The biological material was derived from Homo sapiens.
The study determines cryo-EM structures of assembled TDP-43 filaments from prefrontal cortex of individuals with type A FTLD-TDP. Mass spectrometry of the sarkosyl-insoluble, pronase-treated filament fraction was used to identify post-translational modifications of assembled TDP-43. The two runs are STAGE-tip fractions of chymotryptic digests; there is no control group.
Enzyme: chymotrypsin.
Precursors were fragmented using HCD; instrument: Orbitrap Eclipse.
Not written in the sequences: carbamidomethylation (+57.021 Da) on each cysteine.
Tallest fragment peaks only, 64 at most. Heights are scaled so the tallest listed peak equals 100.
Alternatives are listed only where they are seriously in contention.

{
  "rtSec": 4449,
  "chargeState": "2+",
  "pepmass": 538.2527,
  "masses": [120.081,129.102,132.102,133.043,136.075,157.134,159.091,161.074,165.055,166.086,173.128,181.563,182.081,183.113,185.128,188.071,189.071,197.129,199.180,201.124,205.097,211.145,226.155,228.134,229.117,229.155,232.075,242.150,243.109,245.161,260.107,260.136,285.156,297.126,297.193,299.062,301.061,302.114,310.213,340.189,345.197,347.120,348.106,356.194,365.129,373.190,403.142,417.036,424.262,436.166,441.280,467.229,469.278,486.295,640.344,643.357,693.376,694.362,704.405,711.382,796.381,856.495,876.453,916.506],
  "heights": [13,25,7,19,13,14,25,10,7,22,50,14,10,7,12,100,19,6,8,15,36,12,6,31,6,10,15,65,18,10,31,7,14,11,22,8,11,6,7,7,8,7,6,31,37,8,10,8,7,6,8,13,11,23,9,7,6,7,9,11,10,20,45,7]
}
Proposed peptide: AGVQIGNACW
Estimated confidence: 0.99
Calculated mass: 1074.4917 Da
Mass error: -0.8 ppm
Explained intensity: 27%
Backbone bonds with an ion: 6 of 9
Neutral mass: 1074.491 Da
Order not fixed by the main ion series: A1-V3, G6-N7
Assignments:
- imm. C(cam), 133.043
- imm. W, 159.091
- y1, 205.097
- b3, 228.134
- internal-GNA, 243.109
- internal-GVQ, 285.156
- y2-H2O, 347.120
- b4, 356.194
- y2, 365.129
- internal-GNAC, 403.142
- y3, 436.166
- a5, 441.280
- b5, 469.278
- b7, 640.344
- b8-H2O, 693.376
- b8, 711.382